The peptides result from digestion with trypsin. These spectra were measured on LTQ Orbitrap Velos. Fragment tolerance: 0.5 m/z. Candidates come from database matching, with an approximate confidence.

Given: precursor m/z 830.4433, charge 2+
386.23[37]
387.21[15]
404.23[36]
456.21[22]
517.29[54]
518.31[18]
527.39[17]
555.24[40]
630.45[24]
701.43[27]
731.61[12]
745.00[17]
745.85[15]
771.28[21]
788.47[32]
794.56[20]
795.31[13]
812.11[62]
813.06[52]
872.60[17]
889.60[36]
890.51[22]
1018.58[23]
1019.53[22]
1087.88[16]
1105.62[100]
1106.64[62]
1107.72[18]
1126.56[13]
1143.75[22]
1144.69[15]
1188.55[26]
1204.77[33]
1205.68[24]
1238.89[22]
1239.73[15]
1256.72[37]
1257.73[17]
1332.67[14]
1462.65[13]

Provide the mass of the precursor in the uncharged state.
A neutral mass of 1658.872 Da follows from (m/z − 1.00728) × 2.

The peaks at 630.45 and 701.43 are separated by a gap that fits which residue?
For a gap of 70.98, the match is alanine (A), with residue mass 71.04.

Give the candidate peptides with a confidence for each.
1. VVEGAVSETSALLEQK 0.99

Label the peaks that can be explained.
404.23,y3
517.29,y4
630.45,y5
701.43,y6
788.47,y7
889.60,y8
1018.58,y9
1105.62,y10
1204.77,y11
1332.67,y13
731.61,y14²⁺
456.21,b5
555.24,b6
771.28,b8
872.60,b9
1143.75,b12
1256.72,b13
386.23,y3-H2O
527.39,a6
518.31,y4 13C
890.51,y8 13C
1106.64,y10 13C
1144.69,b12 13C
1205.68,y11 13C

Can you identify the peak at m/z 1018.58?
The ion y9 accounts for m/z 1018.58: the last 9 residues (ETSALLEQK), charge 1+.

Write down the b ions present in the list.
b5, b6, b8, b9, b12 and b13.

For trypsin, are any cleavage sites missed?
The peptide contains none.